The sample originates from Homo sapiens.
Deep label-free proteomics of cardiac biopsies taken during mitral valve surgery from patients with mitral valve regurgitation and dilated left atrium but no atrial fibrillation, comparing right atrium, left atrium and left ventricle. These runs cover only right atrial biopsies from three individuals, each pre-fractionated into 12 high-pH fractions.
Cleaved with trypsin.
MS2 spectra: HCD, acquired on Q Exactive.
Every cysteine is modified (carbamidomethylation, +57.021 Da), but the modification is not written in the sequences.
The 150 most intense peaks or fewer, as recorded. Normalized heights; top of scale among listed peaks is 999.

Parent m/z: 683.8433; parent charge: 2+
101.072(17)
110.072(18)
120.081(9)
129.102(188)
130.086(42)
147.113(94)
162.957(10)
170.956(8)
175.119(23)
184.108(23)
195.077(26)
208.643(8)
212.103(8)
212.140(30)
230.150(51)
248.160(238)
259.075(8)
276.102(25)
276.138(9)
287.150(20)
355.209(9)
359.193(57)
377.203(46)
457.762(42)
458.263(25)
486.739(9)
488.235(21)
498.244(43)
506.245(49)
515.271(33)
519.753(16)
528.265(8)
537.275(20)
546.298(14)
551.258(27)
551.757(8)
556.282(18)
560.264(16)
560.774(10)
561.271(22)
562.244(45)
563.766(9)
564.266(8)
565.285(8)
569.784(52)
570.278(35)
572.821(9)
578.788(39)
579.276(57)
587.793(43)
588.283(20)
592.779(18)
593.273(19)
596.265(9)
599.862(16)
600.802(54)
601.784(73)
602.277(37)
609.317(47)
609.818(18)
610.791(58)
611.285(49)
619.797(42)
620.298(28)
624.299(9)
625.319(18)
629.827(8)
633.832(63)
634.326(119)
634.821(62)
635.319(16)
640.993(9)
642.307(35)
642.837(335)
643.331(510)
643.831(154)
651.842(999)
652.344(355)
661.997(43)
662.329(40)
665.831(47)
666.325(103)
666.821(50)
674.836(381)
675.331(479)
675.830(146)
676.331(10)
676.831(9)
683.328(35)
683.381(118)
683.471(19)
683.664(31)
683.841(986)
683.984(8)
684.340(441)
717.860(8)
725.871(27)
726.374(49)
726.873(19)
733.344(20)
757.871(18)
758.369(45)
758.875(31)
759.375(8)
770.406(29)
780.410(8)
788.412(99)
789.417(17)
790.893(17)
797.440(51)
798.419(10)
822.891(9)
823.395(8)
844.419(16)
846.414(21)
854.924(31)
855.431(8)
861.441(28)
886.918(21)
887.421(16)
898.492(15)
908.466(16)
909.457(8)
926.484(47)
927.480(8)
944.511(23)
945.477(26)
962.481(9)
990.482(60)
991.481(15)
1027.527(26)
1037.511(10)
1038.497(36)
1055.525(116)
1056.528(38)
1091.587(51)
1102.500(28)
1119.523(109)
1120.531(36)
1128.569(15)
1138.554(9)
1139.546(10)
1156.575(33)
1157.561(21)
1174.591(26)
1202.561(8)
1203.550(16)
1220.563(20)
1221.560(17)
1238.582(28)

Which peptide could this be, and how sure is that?
QM[Oxidation]FRPGKEETK
Assignment confidence: confident

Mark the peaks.
y1 +K (147.113), y2 +T (248.160), y3 +E (377.203), y4 +E (506.245), y7 +PGK (788.412), y8 +R (944.511), y9 +F (1091.587), y9²⁺ (546.298), b2 +QM[Oxidation] (276.102), b4 +FR (579.276), b6 +PG (733.344), b7 +K (861.441), b8 +E (990.482), b9 +E (1119.523), b9²⁺ (560.264), b10 +T (1220.563), b10²⁺ (610.791), y1-H2O (129.102), y1-NH3 (130.086), y2-H2O (230.150), y3-H2O (359.193), y4-H2O (488.235), y7-H2O (770.406), b2-CH4SO (212.103), b2-NH3 (259.075), b4-CH4SO (515.271), b4-NH3 (562.244), b7-CH4SO (797.440), b7-NH3 (844.419), b8-CH4SO (926.484), b8-H2O²⁺ (486.739), b9-CH4SO (1055.525), b9-NH3 (1102.500), b9-H2O²⁺ (551.258), b10-CH4SO (1156.575), b10-H2O (1202.561), b10-NH3 (1203.550), b10-H2O²⁺ (601.784), b10-NH3²⁺ (602.277), a1 (101.072), a8 (962.481), precursor-CH4SO²⁺ (651.842), precursor-H2O²⁺ (674.836), precursor-NH3²⁺ (675.331), precursor²⁺ (683.841), int PGKEET (642.307), F immonium (120.081), b9-H2O²⁺ isotope (551.757), precursor-CH4SO²⁺ isotope (652.344), precursor-NH3²⁺ isotope (675.830), precursor-NH3²⁺ 2nd isotope (676.331), precursor-NH3²⁺ 3rd isotope (676.831), precursor²⁺ isotope (684.340), y7 isotope (789.417), b8-CH4SO isotope (927.480), b8 isotope (991.481), b9-CH4SO isotope (1056.528), b9 isotope (1120.531), b10 isotope (1221.560)

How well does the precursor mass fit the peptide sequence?
With a calculated m/z of 683.8428, the error comes to +0.7 ppm.

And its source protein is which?
Synaptopodin 2-like protein (SYNPO2L, Q9H987), residues 635 to 645.

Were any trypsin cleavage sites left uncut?
Count: 1. Location: after K7.